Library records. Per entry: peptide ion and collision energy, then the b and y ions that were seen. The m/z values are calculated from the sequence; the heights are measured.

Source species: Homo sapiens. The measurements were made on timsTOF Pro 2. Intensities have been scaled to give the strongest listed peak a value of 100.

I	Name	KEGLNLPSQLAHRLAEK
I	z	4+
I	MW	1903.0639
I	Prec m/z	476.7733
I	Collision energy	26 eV
MZ,I(rel),assignment
315.1663,56,b(3)
428.2504,23,b(4)
460.2766,26,y(4)
469.2825,56,y(8)++
533.3118,43,y(9)++
542.2933,100,b(5)
576.8278,35,y(10)++
616.3777,45,y(5)
625.3542,73,y(11)++
644.8541,50,b(12)++
655.3774,35,b(6)
681.8962,42,y(12)++
753.4366,29,y(6)
824.4737,43,y(7)
937.5578,25,y(8)
967.5208,29,b(9)
1065.6163,4,y(9)
1152.6484,14,y(10)
$$$$

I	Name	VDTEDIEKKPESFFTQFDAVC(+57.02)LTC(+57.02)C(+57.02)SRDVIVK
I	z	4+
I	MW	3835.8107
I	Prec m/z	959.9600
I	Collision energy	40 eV
MZ,I(rel),assignment
246.1812,93,y(2)
316.1503,100,b(3)
560.2198,64,b(5)
642.8195,64,b(11)++
673.3039,45,b(6)
840.9152,57,y(14)++
883.9278,36,b(15)++
971.9628,93,y(16)++
1021.4913,72,b(17)++
1058.5364,7,b(9)
1079.0048,66,b(18)++
1086.5160,66,y(18)++
$$$$

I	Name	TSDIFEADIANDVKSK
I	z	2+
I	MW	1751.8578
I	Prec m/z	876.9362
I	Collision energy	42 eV
MZ,I(rel),assignment
234.1448,57,y(2)
304.1139,73,b(3)
362.2398,70,y(3)
417.1980,100,b(4)
461.3082,66,y(4)
564.2664,82,b(5)
690.3781,50,y(6)
693.3090,32,b(6)
761.4152,50,y(7)
764.3461,56,b(7)
874.4993,59,y(8)
879.3730,36,b(8)
989.5262,41,y(9)
992.4571,60,b(9)
1060.5634,60,y(10)
1063.4943,30,b(10)
1189.6060,74,y(11)
1336.6743,58,y(12)
1391.6326,48,b(13)
$$$$

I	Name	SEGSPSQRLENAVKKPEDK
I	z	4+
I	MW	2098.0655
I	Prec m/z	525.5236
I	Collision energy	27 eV
MZ,I(rel),assignment
274.1034,98,b(3)
361.1354,70,b(4)
372.7162,84,y(6)++
422.2504,100,y(7)++
488.2351,79,y(4)
514.7904,94,y(9)++
616.3301,69,y(5)
744.4250,73,y(6)
777.9335,56,y(13)++
806.4261,85,b(15)++
821.4496,32,y(14)++
843.4935,56,y(7)
869.9760,95,y(15)++
1028.5735,52,y(9)
$$$$

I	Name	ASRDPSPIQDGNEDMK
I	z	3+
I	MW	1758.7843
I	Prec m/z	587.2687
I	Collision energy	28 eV
MZ,I(rel),assignment
356.1747,61,b(7)++
393.1802,51,y(3)
412.7167,5,b(8)++
468.6900,61,y(8)++
476.7460,34,b(9)++
522.2228,20,y(4)
562.7702,39,b(11)++
573.7584,53,y(10)++
614.2892,50,b(6)
665.8008,60,y(12)++
693.2872,40,y(6)
801.3649,31,y(14)++
808.3141,51,y(7)
824.4261,40,b(8)
936.3727,100,y(8)
1146.5095,49,y(10)
$$$$

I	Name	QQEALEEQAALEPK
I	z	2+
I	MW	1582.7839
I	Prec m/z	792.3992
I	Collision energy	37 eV
MZ,I(rel),assignment
244.1656,54,y(2)
257.1244,43,b(2)
373.2082,57,y(3)
386.1670,50,b(3)
486.2922,72,y(4)
557.3293,100,y(5)
570.2882,49,b(5)
628.3665,40,y(6)
756.4250,25,y(7)
828.3734,27,b(7)
885.4677,53,y(8)
956.4319,39,b(8)
1014.5102,62,y(9)
1027.4691,37,b(9)
1098.5062,48,b(10)
1127.5942,27,y(10)
1198.6313,24,y(11)
1211.5902,45,b(11)
1327.6740,23,y(12)
1340.6328,24,b(12)
$$$$

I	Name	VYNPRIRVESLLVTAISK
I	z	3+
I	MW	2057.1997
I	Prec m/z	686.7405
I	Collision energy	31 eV
MZ,I(rel),assignment
234.1448,51,y(2)
347.2289,51,y(3)
377.1819,17,b(3)
519.3137,28,y(5)
564.3196,79,b(9)++
664.3777,58,b(11)++
720.9197,35,b(12)++
731.4662,9,y(7)
770.4539,51,b(13)++
820.9778,24,b(14)++
844.5502,38,y(8)
856.4963,100,b(15)++
898.5413,52,y(16)++
913.0383,75,b(16)++
931.5823,23,y(9)
956.5544,54,b(17)++
1060.6249,5,y(10)
1159.6932,34,y(11)
$$$$

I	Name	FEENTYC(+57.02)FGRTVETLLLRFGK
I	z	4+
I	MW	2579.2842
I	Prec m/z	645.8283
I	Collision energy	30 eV
MZ,I(rel),assignment
277.1183,73,b(2)
406.1609,41,b(3)
474.3055,72,y(8)++
507.3038,40,y(4)
588.3610,47,y(10)++
620.3879,100,y(5)
638.8848,47,y(11)++
733.4719,41,y(6)
745.4461,55,y(13)++
784.3148,43,b(6)
817.3512,85,b(13)++
818.9803,42,y(14)++
846.5560,50,y(7)
867.8751,51,b(14)++
898.9956,71,y(15)++
947.6036,41,y(8)
980.5273,60,y(16)++
1076.6462,38,y(9)
1088.0726,55,y(18)++
1152.5939,35,y(19)++
$$$$

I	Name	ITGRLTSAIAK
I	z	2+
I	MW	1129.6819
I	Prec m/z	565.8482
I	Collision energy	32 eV
MZ,I(rel),assignment
215.1390,28,b(2)
218.1499,41,y(2)
331.2340,23,y(3)
489.3031,29,y(5)
541.3456,15,b(5)
642.3933,22,b(6)
703.4349,34,y(7)
729.4254,20,b(7)
800.4625,96,b(8)
859.5359,20,y(8)
913.5466,100,b(9)
916.5574,3,y(9)
984.5837,48,b(10)
1017.6051,51,y(10)
$$$$

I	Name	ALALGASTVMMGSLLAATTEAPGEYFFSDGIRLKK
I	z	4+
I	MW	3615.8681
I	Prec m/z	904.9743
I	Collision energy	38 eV
MZ,I(rel),assignment
256.1656,45,b(3)
369.2496,16,b(4)
426.2711,22,b(5)
497.3082,39,b(6)
544.3929,8,y(4)
584.3402,18,b(7)
685.3879,18,b(8)
714.4985,27,y(6)
780.4145,50,y(13)++
784.4564,19,b(9)
828.9409,54,y(14)++
864.4594,36,y(15)++
915.4968,36,b(10)
916.5574,28,y(8)
928.9807,100,y(16)++
979.5045,37,y(17)++
1030.0283,38,y(18)++
1046.5374,32,b(11)
1065.5470,37,y(19)++
1101.0656,52,y(20)++
1103.5587,25,b(12)
1157.6075,22,y(21)++
1190.5908,31,b(13)
1214.1495,34,y(22)++
1257.6655,29,y(23)++
1286.1763,30,y(24)++
1303.6748,35,b(14)
1417.2168,14,y(26)++
1558.8331,18,b(17)
$$$$